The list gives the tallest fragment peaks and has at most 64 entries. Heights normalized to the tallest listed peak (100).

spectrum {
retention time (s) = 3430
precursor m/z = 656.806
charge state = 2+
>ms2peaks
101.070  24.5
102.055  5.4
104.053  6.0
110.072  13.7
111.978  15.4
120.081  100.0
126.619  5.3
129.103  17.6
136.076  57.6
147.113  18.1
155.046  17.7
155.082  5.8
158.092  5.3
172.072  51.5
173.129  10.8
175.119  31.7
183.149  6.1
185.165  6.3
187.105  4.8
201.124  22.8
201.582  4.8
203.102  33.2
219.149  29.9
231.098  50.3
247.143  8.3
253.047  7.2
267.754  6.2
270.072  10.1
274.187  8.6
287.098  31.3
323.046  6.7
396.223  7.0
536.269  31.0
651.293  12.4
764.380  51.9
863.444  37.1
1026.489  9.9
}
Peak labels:
mz,ion
175.119,y1
536.269,y4
651.293,y5
764.380,y6
863.444,y7
172.072,b2
287.098,b3
158.092,y1-NH3
155.046,b2-NH3
270.072,b3-NH3
104.053,M immonium
136.076,Y immonium
Assignment: NGDYVLDMVMR
Assignment confidence: very high, 99%
Modifications: none
Chemical formula: C55H89N15O18S2
Intensity explained: 44%
Protein match: Citrate lyase alpha chain (citF, S5ZWB6)
Neutral mass: 1311.597 Da
Order not fixed by the main ion series: N1-G2, M8-M10

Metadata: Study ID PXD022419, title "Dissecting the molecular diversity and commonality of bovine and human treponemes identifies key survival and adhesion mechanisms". Sample conditions: organism: Treponema pedis; material: cell pellet. Protein cleavage by trypsin. Run on Q Exactive.